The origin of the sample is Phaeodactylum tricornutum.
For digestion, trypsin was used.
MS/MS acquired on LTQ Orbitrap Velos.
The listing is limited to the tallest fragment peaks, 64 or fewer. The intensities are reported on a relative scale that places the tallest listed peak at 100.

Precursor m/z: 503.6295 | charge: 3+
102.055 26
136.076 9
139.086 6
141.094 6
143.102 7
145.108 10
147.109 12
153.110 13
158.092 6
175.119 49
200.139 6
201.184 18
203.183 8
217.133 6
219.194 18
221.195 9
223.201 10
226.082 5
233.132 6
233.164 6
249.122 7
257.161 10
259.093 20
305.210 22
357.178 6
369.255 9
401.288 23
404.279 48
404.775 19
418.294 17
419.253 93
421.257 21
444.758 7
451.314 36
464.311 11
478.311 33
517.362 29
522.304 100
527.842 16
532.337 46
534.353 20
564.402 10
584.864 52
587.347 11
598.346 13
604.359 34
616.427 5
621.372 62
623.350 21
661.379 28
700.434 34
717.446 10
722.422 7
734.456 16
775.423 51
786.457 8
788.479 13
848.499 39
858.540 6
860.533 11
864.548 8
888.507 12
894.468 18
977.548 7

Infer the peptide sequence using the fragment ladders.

The neutral mass calculated from the precursor m/z 503.6295 and charge 3+ is 1507.867 Da.

From a start of water plus a proton (19.018), the y ions read from the C-terminal end:
y1 175.119: +156.101 = R
y3 421.257: +246.138 = a gap, perhaps F + V
y4 522.304: +101.047 = T
y5 621.372: +99.068 = V
y6 734.456: +113.084 = L/I
y7 848.499: +114.043 = N
y8 977.548: +129.049 = E
What remains between the final y ion and the whole peptide (MH+)? 531.33 = a gap, perhaps A + R, or L/I + N, or Q + V, after taking off the terminal +304.21

b series, reading in from the N-terminus, initial value a proton (1.007):
b1 419.253: +418.246 = N with the terminal +304.21
b2 532.337: +113.084 = L/I
b3 661.379: +129.042 = E
b4 775.423: +114.044 = N
b5 888.507: +113.084 = L/I

These singly charged ions give only part of the sequence: (+304.21)-NLENLVT{246.138}R. L stands for leucine or isoleucine, which have the same mass.

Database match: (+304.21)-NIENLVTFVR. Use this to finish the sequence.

246.138 Da is FV, whose residues add up to 246.137.
Whole peptide: calculated 1507.867 Da, measured 1507.867.

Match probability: 99%
Assignments:
  102.055 imm E
  158.092 y1-NH3
  175.119 y1
  249.122 int TF
  257.161 y2-NH3
  305.210 whole tag
  357.178 int IEN
  419.253 b1
  421.257 y3
  522.304 y4
  532.337 b2
  621.372 y5
  661.379 b3
  734.456 y6
  775.423 b4
  848.499 y7
  888.507 b5
  977.548 y8